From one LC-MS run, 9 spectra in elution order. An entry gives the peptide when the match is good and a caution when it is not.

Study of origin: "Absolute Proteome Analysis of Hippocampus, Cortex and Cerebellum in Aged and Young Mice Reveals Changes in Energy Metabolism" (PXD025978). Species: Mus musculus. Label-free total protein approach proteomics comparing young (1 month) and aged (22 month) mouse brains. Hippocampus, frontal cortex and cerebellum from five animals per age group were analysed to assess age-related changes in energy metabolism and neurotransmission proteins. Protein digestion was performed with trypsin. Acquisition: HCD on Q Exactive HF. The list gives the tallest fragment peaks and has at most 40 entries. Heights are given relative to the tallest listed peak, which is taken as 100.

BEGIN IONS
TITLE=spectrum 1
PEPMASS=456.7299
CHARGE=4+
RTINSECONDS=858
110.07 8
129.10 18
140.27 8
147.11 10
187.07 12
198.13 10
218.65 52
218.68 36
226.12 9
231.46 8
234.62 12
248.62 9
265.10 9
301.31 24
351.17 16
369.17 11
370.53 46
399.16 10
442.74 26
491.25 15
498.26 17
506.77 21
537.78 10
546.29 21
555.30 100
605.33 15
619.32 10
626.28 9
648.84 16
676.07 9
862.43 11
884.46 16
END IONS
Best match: EGVTEAGAPQGGQRTHTK
Confidence: very likely
Theoretical neutral mass: 1822.8922 Da
Share of listed intensity explained: 57%
Measured neutral mass: 1822.890 Da
Ions assigned: 147.11: y1 +K, 884.46: y8, 442.74: y8^2, 506.77: y9^2 +Q, 555.30: y10^2 +P, 370.53: y10^3, 619.32: y12^2 +GA, 187.07: b2 +EG, 129.10: y1-18, 498.26: y9-17^2, 546.29: y10-18^2, 369.17: b4-18, 626.28: b7-18, 198.13: int PQ-28, 226.12: int PQ, 110.07: H immonium

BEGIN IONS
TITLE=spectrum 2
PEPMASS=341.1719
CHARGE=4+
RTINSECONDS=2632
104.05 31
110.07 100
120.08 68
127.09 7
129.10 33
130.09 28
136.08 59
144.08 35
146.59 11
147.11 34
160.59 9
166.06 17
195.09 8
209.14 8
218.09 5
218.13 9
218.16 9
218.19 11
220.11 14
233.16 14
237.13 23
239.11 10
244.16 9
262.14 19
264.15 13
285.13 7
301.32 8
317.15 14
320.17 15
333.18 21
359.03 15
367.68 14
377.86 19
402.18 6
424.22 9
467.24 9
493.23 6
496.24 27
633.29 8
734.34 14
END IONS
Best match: MVHFLTHYADK
Confidence: near certain
Theoretical neutral mass: 1360.6598 Da
Share of listed intensity explained: 71%
Measured neutral mass: 1360.658 Da
Ions assigned: 147.11: y1 +K, 262.14: y2 +D, 333.18: y3 +A, 496.24: y4 +Y, 633.29: y5 +H, 317.15: y5^2, 734.34: y6 +T, 367.68: y6^2, 424.22: y7^2 +L, 377.86: y9^3 +HF, 129.10: y1-18, 130.09: y1-17, 209.14: int VH-28, 237.13: int VH, 239.11: int TH, 285.13: int HF, 402.18: int THY, 104.05: M immonium, 110.07: H immonium, 120.08: F immonium, 136.08: Y immonium

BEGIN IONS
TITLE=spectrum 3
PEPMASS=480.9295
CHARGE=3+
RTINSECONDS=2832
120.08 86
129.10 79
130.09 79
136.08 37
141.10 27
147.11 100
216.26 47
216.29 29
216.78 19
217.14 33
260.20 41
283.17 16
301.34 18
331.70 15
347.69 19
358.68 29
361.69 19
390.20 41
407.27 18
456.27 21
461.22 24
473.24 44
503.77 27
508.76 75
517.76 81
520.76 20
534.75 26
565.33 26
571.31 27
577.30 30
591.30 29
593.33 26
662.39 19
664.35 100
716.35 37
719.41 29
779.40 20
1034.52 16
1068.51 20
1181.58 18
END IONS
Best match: IWRHEGPSAFLK
Confidence: near certain
Theoretical neutral mass: 1439.7674 Da
Share of listed intensity explained: 70%
Measured neutral mass: 1439.767 Da
Ions assigned: 147.11: y1 +K, 260.20: y2 +L, 407.27: y3 +F, 565.33: y5 +SA, 283.17: y5^2, 662.39: y6 +P, 331.70: y6^2, 719.41: y7 +G, 571.31: y10^2 +RHE, 664.35: y11^2 +W, 456.27: b3 +IWR, 593.33: b4 +H, 361.69: b5^2 +E, 779.40: b6 +G, 390.20: b6^2, 1034.52: b9 +PSA, 517.76: b9^2, 1181.58: b10 +F, 591.30: b10^2, 129.10: y1-18, 130.09: y1-17, 473.24: b8-18^2, 508.76: b9-18^2, 120.08: F immonium

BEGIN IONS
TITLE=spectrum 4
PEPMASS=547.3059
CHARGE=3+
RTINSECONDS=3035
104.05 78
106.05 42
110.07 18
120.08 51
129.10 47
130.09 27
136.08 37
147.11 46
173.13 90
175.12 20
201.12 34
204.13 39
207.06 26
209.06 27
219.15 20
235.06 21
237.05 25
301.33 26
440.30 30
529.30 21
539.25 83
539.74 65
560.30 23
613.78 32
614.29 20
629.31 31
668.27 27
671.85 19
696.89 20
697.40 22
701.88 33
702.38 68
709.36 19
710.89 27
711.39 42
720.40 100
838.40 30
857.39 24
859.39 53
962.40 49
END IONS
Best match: TVSAMQHVLQRTIR
Confidence: toss-up
Measured neutral mass: 1638.896 Da
Ions assigned: 175.12: y1 +R, 720.40: y12^2, 201.12: b2 +TV, 711.39: y12-18^2, 173.13: a2, 104.05: M immonium, 110.07: H immonium

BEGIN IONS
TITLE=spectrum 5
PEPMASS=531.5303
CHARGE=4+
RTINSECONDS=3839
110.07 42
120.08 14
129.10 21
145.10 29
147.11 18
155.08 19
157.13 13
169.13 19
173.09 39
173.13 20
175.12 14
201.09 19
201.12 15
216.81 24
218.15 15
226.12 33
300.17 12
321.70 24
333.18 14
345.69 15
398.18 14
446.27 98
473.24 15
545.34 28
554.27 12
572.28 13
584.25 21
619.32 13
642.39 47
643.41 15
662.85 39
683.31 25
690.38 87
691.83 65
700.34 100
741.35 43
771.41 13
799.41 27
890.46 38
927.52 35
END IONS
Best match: DARAASAGVPYHGEVPVSLAR
Confidence: very likely
Theoretical neutral mass: 2122.0919 Da
Share of listed intensity explained: 56%
Measured neutral mass: 2122.092 Da
Ions assigned: 175.12: y1 +R, 446.27: y4 +SLA, 545.34: y5 +V, 642.39: y6 +P, 321.70: y6^2, 927.52: y9 +GEV, 662.85: y12^2 +PYH, 572.28: b6, 700.34: b8 +AG, 799.41: b9 +V, 691.83: b14^2, 554.27: b6-18, 683.31: b8-17, 771.41: a9, 173.13: int SL-28, 201.12: int SL, 398.18: int PYH, 584.25: int PYHGE, 110.07: H immonium

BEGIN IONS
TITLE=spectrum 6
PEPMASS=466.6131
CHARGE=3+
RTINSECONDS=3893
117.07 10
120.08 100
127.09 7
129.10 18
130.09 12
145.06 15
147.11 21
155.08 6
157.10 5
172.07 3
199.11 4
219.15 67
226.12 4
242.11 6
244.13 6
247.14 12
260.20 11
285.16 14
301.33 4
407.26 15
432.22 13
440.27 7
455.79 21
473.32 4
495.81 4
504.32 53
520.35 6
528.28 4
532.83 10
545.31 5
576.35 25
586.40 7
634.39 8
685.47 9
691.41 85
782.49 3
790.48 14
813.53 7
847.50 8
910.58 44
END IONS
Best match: FVSGPPQVIRGLK
Confidence: near certain
Theoretical neutral mass: 1396.8191 Da
Share of listed intensity explained: 73%
Measured neutral mass: 1396.817 Da
Ions assigned: 147.11: y1 +K, 260.20: y2 +L, 473.32: y4 +RG, 586.40: y5 +I, 685.47: y6 +V, 813.53: y7 +Q, 407.26: y7^2, 910.58: y8 +P, 455.79: y8^2, 504.32: y9^2 +P, 532.83: y10^2 +G, 576.35: y11^2 +S, 247.14: b2 +FV, 129.10: y1-18, 130.09: y1-17, 495.81: y9-17^2, 219.15: a2, 117.07: int SG-28, 127.09: int GP-28, 145.06: int SG, 155.08: int GP, 226.12: int PQ, 242.11: int SGP, 244.13: int VSG, 120.08: F immonium

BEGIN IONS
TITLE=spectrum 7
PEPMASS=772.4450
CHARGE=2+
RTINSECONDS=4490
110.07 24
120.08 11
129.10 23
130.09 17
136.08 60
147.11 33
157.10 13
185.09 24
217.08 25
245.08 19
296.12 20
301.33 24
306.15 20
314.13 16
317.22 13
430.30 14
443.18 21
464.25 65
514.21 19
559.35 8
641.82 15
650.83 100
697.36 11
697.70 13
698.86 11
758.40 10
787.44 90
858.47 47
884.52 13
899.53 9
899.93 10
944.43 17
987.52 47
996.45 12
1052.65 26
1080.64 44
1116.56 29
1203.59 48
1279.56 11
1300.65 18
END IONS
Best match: ELTGRTLLPVPGYK
Confidence: toss-up
Measured neutral mass: 1542.875 Da
Ions assigned: 147.11: y1 +K, 464.25: y4 +PGY, 884.52: b8, 1080.64: b10 +PV, 129.10: y1-18, 130.09: y1-17, 1052.65: a10, 136.08: Y immonium
Likely co-fragmented peptide: DEPSEEAPMELGLK, 2+, precursor 772.86. Ions: 245.08: b2, 317.22: y3, 430.30: y4, 559.35: y5, 787.44: y7, 858.47: y8, 987.52: y9, 1116.56: y10, 1203.59: y11, 1300.65: y12

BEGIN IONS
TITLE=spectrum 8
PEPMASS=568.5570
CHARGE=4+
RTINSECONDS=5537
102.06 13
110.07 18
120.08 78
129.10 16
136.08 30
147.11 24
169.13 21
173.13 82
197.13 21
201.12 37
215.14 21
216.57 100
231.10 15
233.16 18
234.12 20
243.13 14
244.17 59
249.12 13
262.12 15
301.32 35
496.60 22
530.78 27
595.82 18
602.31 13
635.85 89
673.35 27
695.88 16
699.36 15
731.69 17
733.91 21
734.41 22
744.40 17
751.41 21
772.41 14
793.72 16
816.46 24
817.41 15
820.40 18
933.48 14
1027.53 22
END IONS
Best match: SLNFTEIPVPLHDGHITGVPK
Confidence: very likely
Theoretical neutral mass: 2270.2059 Da
Share of listed intensity explained: 59%
Measured neutral mass: 2270.199 Da
Ions assigned: 147.11: y1 +K, 244.17: y2 +P, 530.78: y10^2, 635.85: y12^2 +PL, 733.91: y14^2 +PV, 201.12: b2 +SL, 129.10: y1-18, 1027.53: y19-17^2, 173.13: a2, 169.13: int PV-28, 197.13: int PV, 215.14: int IT, 231.10: int TE, 234.12: int NF-28, 243.13: int EI, 249.12: int FT, 262.12: int NF, 102.06: E immonium, 110.07: H immonium, 120.08: F immonium, 734.41: y14^2 isotope

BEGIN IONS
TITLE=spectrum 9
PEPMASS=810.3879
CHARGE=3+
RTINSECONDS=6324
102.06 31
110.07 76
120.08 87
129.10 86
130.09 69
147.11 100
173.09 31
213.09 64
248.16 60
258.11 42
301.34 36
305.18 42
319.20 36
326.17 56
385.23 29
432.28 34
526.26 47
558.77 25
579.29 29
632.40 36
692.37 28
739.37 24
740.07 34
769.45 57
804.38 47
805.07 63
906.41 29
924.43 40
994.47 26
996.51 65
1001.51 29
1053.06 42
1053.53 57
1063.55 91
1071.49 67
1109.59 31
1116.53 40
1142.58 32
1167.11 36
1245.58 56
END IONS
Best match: EAGLAHLCEFIEDCEHTVLATK
Confidence: near certain
Theoretical neutral mass: 2428.1403 Da
Share of listed intensity explained: 62%
Measured neutral mass: 2428.142 Da
Ions assigned: 147.11: y1 +K, 248.16: y2 +T, 319.20: y3 +A, 432.28: y4 +L, 632.40: y6 +TV, 769.45: y7 +H, 385.23: y7^2, 1001.51: y9 +CE, 1116.53: y10 +D, 558.77: y10^2, 1245.58: y11 +E, 994.47: y17^2, 258.11: b3 +EAG, 579.29: b6 +LAH, 692.37: b7 +L, 924.43: b9 +CE, 1071.49: b10 +F, 129.10: y1-18, 130.09: y1-17, 906.41: b9-18, 102.06: a1, 173.09: a2, 804.38: precursor-18^3, 110.07: H immonium, 120.08: F immonium